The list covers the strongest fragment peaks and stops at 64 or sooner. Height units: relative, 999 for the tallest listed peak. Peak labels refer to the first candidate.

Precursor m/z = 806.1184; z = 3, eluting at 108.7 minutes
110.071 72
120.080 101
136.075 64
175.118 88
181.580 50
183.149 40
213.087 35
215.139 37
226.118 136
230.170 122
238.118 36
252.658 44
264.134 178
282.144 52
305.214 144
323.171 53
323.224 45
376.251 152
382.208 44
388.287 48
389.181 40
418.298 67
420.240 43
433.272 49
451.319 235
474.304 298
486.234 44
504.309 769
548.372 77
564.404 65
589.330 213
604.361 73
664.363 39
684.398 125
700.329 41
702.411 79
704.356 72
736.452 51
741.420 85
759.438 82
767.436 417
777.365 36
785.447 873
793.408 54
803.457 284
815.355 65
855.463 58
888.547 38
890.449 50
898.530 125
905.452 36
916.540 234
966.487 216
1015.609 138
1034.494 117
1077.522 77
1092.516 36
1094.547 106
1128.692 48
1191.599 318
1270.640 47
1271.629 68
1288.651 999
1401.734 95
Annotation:
mz,ion
175.12,y1 +R
474.30,y4 +VIS
589.33,y5 +D
704.36,y6 +D
966.49,y8 +YV
1094.55,y9 +Q
1191.60,y10 +P
1288.65,y11 +P
1401.73,y12 +L
376.25,b1 +[TMTpro]-A
504.31,b2 +Q
702.41,b4 +PT
803.46,b5 +T
916.54,b6 +L
1015.61,b7 +V
1128.69,b8 +L
1077.52,y9-NH3
1270.64,y11-H2O
1271.63,y11-NH3
684.40,b4-H2O
785.45,b5-H2O
898.53,b6-H2O
888.55,a6
215.14,int(TL)
226.12,int(QP)
323.17,int(PPQ)
389.18,int(PQY)
486.23,int(PPQY)
700.33,int(PPQYVD)
136.08,immonium Y
305.21,cleaved tag
Candidates, best first: {"[TMTpro]-AQPTTLVLPPQYVDDVISR": "99%"}
Chemical formula: C103[13C]7H179N25[15N]2O33
Calculated mass: 2415.3334 Da
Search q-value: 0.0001
From protein: Mediator of RNA polymerase II transcription subunit 27 (Med27, Q9DB40)
Observed mass: 2415.333 Da
Order not fixed by the main ion series: P3-T4, Y12-V13, V16-S18

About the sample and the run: Organism of origin: Mus musculus. Sample details: material: chondrocytes; extract: total protein (unenriched); fraction: 04. The sample was digested using trypsin. The experiment used Orbitrap Fusion Lumos as its mass spectrometer.